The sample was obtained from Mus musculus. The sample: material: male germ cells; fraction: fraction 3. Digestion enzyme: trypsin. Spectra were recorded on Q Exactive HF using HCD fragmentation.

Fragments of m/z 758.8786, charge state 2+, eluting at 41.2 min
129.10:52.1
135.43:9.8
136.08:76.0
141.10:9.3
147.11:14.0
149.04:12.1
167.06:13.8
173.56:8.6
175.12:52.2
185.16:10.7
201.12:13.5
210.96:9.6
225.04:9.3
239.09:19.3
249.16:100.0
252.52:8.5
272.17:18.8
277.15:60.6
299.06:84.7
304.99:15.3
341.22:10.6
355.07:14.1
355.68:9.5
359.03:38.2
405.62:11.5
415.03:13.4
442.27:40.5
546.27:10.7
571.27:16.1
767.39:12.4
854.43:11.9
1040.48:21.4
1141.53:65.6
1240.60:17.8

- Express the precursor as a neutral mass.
  It comes to 1515.743 Da, via (m/z − 1.00728) × 2.

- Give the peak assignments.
  y1 = 175.12; y4 = 442.27; y7 = 767.39; y8 = 854.43; y11 = 1141.53; y11^2+ = 571.27; y12 = 1240.60; b2 = 277.15; a2 = 249.16; int. VT = 201.12; Y immonium = 136.08

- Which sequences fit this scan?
  YLVTGESGHMPAVR (99%)